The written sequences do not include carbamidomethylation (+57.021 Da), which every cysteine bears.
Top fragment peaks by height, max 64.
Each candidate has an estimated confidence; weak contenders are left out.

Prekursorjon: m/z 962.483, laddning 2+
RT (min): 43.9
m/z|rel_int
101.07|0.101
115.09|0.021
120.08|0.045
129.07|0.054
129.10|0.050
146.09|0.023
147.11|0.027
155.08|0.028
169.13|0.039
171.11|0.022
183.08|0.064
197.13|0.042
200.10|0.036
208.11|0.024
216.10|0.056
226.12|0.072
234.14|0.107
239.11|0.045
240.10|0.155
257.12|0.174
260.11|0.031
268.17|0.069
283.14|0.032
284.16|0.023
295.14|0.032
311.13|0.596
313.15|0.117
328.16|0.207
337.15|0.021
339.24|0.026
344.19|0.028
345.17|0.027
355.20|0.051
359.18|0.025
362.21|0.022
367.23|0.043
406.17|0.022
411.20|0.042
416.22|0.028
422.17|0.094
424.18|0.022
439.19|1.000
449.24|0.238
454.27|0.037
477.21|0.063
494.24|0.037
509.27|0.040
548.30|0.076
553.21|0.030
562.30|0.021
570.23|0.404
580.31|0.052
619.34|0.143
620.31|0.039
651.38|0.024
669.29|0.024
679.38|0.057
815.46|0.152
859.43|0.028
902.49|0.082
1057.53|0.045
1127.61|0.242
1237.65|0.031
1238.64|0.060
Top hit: (-17.03)-QAQQMVQPQSPVAVSQSK (0.99)
Formula: C81H134N24O28S
Cleavages seen: 13 of 17
From protein: Fibronectin (FN1, P02751)
Observed mass: 1922.951 Da
Peaks accounted for: 147.11 -> y1; 234.14 -> y2; 362.21 -> y3; 449.24 -> y4; 548.30 -> y5; 619.34 -> y6; 815.46 -> y8; 902.49 -> y9; 1127.61 -> y11; 183.08 -> b2; 311.13 -> b3; 439.19 -> b4; 570.23 -> b5; 129.10 -> y1-H2O; 344.19 -> y3-H2O; 345.17 -> y3-NH3; 1237.65 -> y12-H2O; 1238.64 -> y12-NH3; 422.17 -> b4-NH3; 553.21 -> b5-NH3; 155.08 -> a2; 283.14 -> a3; 411.20 -> a4; 169.13 -> int(PV-CO); 171.11 -> int(VA); 197.13 -> int(PV); 200.10 -> int(AQ); 216.10 -> int(QS); 226.12 -> int(QP); 257.12 -> int(QQ); 260.11 -> int(QM); 268.17 -> int(PVA); 284.16 -> int(SPV); 295.14 -> int(PQS-H2O); 313.15 -> int(PQS); 328.16 -> int(AQQ); 355.20 -> int(SPVA); 359.18 -> int(QMV); 367.23 -> int(PVAV); 454.27 -> int(PVAVS); 509.27 -> int(PQSPV); 580.31 -> int(PQSPVA); 101.07 -> Q immonium

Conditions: The sample was prepared from Homo sapiens. Proteome study of how primary human endothelial cells and fibroblasts respond to inflammatory stimulation by interleukin 1-beta, with cells fractionated into secreted, cytoplasmic and nuclear proteins. This dataset holds the secreted proteins of untreated endothelial cells, the control for the stimulated cells. Sample details: strain: human umbilical vein endothelial cells (HUVEC); material: cell culture supernatant; extract: secreted proteins; treatment: untreated control; method: data-dependent LC-MS/MS, Q Exactive, label-free. Proteins were cut into peptides with trypsin. Ion dissociation was performed by HCD.